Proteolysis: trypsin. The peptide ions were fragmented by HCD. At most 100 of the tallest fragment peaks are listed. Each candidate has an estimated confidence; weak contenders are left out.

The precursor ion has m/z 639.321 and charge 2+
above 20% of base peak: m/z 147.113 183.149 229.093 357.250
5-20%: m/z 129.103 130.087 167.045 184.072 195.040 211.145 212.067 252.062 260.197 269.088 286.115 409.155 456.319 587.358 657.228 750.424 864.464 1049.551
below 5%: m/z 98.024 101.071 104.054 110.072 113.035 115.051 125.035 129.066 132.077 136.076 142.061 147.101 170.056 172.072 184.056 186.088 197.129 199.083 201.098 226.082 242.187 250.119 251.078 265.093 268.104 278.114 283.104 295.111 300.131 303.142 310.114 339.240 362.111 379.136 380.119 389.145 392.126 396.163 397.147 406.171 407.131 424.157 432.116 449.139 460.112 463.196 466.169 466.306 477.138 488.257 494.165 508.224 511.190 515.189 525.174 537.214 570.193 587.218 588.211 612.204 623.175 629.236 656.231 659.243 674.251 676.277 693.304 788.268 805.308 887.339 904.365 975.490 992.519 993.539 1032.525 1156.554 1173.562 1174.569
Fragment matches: 101.071 is imm(Q); 104.054 is imm(M); 129.103 is y(1)-H2O; 130.087 is y(1)-NH3; 136.076 is imm(Y); 147.113 is y(1); 172.072 is internal-NG; 183.149 is internal-PI-CO; 186.088 is internal-GQ; 197.129 is internal-VP; 201.098 is a(2); 211.145 is internal-PI; 212.067 is b(2)-NH3; 229.093 is b(2); 242.187 is y(2)-H2O; 250.119 is internal-NY-CO; 260.197 is y(2); 268.104 is b(3)-H2O; 269.088 is b(3)-NH3; 278.114 is internal-NY; 286.115 is b(3); 295.111 is internal-YM; 300.131 is internal-NGQ; 339.240 is y(3)-H2O; 357.250 is y(3); 396.163 is b(4)-H2O; 397.147 is b(4)-NH3; 406.171 is internal-QNY; 409.155 is internal-NYM; 456.319 is y(4); 463.196 is internal-GQNY; 488.257 is y(8)-NH3++; 508.224 is internal-NYMV; 511.190 is b(5)-NH3; 537.214 is internal-QNYM; 587.358 is y(5); 674.251 is b(6)-NH3; 750.424 is y(6); 864.464 is y(7); 904.365 is b(8)-NH3; 975.490 is y(8)-NH3; 992.519 is y(8); 1032.525 is y(9)-NH3; 1049.551 is y(9)
Top hit: NNGQNYMVPIK (99%)
Mods: none
Elemental formula: C55H88N16O17S
Neutral mass: 1276.627 Da
Stretches of unproven order: none